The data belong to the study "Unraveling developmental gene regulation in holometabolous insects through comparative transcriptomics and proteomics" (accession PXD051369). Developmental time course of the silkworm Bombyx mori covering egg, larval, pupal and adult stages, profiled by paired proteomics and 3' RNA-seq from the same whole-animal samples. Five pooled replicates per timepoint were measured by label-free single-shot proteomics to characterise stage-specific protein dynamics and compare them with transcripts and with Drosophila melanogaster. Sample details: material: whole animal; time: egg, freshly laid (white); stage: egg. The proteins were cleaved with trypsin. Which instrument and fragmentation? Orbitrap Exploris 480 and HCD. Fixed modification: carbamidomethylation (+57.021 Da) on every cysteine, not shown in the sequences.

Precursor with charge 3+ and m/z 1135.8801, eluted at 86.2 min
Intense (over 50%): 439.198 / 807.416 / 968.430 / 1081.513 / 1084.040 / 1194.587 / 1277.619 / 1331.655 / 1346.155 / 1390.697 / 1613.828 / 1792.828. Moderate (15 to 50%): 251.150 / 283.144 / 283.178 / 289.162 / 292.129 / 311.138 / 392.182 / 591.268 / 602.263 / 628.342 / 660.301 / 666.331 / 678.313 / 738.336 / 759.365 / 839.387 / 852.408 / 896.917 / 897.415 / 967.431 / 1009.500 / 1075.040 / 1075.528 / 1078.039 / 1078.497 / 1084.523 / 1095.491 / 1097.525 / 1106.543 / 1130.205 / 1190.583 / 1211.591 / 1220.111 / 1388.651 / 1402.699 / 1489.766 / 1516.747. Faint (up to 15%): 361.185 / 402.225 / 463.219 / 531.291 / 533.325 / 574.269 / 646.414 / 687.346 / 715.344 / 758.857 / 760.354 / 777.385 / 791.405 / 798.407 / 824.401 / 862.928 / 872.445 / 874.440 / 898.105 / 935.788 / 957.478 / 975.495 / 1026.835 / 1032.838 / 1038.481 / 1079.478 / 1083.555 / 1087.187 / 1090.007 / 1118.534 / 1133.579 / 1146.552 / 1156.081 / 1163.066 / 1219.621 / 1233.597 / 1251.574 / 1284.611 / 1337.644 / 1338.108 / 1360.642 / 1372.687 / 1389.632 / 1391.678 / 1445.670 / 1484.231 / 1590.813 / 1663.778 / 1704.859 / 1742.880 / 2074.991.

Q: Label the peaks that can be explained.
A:
* 591.268 = y6
* 738.336 = y7 +F
* 839.387 = y8 +T
* 968.430 = y9 +E
* 1081.513 = y10 +I
* 1194.587 = y11 +L
* 1331.655 = y12 +H
* 666.331 = y12++
* 1516.747 = y14 +GK
* 1613.828 = y15 +P
* 807.416 = y15++
* 1742.880 = y16 +E
* 1009.500 = y19++ +GAF
* 1078.039 = y20++ +H
* 1156.081 = y22++ +VG
* 1220.111 = y23++ +Q
* 1277.619 = y24++ +D
* 1346.155 = y25++ +H
* 1402.699 = y26++ +I
* 1484.231 = y27++ +Y
* 311.138 = b2 +FY
* 439.198 = b3 +Q
* 602.263 = b4 +Y
* 715.344 = b5 +I
* 852.408 = b6 +H
* 967.431 = b7 +D
* 1095.491 = b8 +Q
* 1251.574 = b10 +VG
* 1388.651 = b11 +H
* 1445.670 = b12 +G
* 758.857 = b13++ +A
* 1663.778 = b14 +F
* 1792.828 = b15 +E
* 896.917 = b15++
* 2074.991 = b18 +PGK
* 1106.543 = b19++ +H
* 1163.066 = b20++ +L
* 1219.621 = b21++ +I
* 798.407 = y15-H2O++
* 862.928 = y16-H2O++
* 1211.591 = y23-NH3++
* 1337.644 = y25-NH3++
* 1097.525 = b19-H2O++
* 283.144 = a2
* 574.269 = a4
* 1360.642 = a11
* 1130.205 = precursor-NH3+++
* 251.150 = internal-IH
* 283.178 = internal-PGK
* 292.129 = internal-YQ
* 533.325 = internal-PGKHL
* 897.415 = b15++ isotope

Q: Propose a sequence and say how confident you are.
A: FYQYIHDQVGHGAFEPGKHLIETFGGAACR - very strong

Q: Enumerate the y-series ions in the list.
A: y6, y7, y8, y9, y10, y11, y12, y14, y15, y16, y19, y20, y22, y23, y24, y25, y26 and y27.

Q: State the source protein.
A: Egg-specific protein (693022, Q17219), residues 377 to 406.

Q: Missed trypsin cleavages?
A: Missed sites: 1, after K18.

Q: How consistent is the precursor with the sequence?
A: By calculation the m/z is 1135.8789, which means an error of +1.0 ppm.